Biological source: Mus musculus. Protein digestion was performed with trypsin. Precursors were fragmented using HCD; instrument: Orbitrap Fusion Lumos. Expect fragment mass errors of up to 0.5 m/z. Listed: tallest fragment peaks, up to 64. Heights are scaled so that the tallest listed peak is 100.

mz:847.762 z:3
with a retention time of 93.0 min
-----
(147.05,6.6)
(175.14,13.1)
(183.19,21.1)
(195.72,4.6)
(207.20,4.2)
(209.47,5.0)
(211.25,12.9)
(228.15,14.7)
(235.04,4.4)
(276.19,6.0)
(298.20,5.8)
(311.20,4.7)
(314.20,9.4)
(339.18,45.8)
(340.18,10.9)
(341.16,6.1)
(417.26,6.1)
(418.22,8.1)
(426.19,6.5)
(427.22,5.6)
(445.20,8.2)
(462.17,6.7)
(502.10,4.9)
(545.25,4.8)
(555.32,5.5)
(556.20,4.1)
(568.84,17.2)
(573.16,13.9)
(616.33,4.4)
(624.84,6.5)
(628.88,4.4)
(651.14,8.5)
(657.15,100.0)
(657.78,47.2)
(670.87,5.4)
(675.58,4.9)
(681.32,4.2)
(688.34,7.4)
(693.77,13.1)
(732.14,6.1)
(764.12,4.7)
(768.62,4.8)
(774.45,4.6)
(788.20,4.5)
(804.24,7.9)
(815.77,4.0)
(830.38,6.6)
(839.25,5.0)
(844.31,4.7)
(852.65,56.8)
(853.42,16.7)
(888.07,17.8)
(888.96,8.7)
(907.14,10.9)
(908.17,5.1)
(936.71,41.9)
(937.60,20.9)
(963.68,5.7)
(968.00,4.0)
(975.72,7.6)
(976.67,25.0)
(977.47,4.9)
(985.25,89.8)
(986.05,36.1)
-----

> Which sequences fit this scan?
FSPLQPPAPSGSPSATPLEFDSRR [almost certain, 99%]

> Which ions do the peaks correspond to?
175.14 [y1], 235.04 [b2], 314.20 [y2-NH3 or b3-H2O], 418.22 [y3], 445.20 [b4], 555.32 [b5-H2O], 568.84 [y16³⁺], 573.16 [b5], 657.15 [y19³⁺], 688.34 [y12²⁺], 852.65 [y16²⁺], 888.07 [y17²⁺], 936.71 [y18²⁺], 985.25 [y19²⁺]

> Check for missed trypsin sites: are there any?
1 missed: after R23.

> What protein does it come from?
Eukaryotic translation initiation factor 4 gamma 3 (Eif4g3, Q80XI3), residues 1096 to 1119.

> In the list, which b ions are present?
b2, b4 and b5.